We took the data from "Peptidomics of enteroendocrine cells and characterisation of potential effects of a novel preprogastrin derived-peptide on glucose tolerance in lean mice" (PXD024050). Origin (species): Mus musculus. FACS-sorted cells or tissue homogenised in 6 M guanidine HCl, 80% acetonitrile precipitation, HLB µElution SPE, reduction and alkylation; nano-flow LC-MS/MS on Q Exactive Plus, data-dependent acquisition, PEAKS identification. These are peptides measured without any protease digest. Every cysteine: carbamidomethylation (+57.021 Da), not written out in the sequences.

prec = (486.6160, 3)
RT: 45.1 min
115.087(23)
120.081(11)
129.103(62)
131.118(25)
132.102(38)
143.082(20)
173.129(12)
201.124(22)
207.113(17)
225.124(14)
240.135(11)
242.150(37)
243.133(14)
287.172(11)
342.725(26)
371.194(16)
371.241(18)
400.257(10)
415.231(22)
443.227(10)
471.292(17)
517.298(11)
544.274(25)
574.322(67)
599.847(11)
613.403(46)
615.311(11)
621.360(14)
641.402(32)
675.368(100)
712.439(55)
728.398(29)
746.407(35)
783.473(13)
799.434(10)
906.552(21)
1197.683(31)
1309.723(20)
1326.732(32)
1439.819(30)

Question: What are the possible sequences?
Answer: LQKSLAAATGKQEL - confident, 99%

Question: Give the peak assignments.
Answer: 115.087 internal AA-CO; 132.102 y1; 143.082 internal AA; 173.129 internal SL-CO; 201.124 internal SL; 225.124 b2-NH3; 242.150 b2; 243.133 y2-H2O; 287.172 internal TGK; 371.194 y3-H2O; 400.257 internal KSLA; 415.231 internal TGKQ; 443.227 internal GKQE; 517.298 y4; 574.322 y5; 599.847 y12-H2O++; 613.403 a6; 641.402 b6; 675.368 y6; 712.439 b7; 728.398 y7-H2O; 746.407 y7; 783.473 b8; 799.434 y8-H2O; 1197.683 b12; 1309.723 b13-NH3; 1326.732 b13

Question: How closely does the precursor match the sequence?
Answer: Against the calculated m/z of 486.6156, the error is +0.8 ppm.

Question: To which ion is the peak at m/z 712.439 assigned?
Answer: m/z 712.439 is identified as b7, representing the first 7 residues (LQKSLAA), charge 1+.

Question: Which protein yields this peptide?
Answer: Somatostatin (Sst, P60041), residues 35 to 48.

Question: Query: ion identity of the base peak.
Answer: The identity of the m/z 675.368 peak is y6: the last 6 residues (TGKQEL), charge 1+.